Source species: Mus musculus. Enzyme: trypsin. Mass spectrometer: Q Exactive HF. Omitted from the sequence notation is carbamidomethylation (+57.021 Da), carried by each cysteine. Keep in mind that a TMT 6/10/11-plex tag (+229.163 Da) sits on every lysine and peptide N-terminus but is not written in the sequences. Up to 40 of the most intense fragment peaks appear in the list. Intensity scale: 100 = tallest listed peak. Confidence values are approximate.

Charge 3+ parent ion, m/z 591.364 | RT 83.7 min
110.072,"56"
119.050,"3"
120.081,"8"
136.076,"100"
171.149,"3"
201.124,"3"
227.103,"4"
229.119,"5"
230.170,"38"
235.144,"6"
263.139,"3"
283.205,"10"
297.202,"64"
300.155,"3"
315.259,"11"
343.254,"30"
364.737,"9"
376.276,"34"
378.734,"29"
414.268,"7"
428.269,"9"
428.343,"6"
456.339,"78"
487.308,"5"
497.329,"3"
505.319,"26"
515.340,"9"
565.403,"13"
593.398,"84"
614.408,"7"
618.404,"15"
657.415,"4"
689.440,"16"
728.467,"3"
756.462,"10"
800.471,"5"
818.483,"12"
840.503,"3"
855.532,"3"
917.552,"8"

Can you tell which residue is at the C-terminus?
Lysine (K)

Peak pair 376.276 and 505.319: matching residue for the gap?
Spacing 129.043 -> glutamate (E), residue mass 129.043.

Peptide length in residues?
Residue count: 11.

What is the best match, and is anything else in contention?
IIHYVVEALEK [99%]

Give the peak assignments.
imm(H)	110.072
imm(Y)	136.076
internal VE-CO	201.124
internal VE	229.119
tag ion	230.170
internal YV-CO	235.144
internal YV	263.139
b3 2+	297.202
internal VEA	300.155
a1	315.259
b1	343.254
y1	376.276
b4 2+	378.734
b5 2+	428.269
a2	428.343
b2	456.339
y2-H2O	487.308
y2	505.319
a3	565.403
b3	593.398
y3	618.404
y4	689.440
a4	728.467
b4	756.462
y5-H2O	800.471
y5	818.483
b5	855.532
y6	917.552

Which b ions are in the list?
b1, b2, b3, b4 and b5.

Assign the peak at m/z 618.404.
The peak at m/z 618.404 is assigned to y3, which represents the last 3 residues (LEK), charge 1+.

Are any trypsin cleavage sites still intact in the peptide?
Count: 0.

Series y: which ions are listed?
y1, y2, y3, y4, y5 and y6.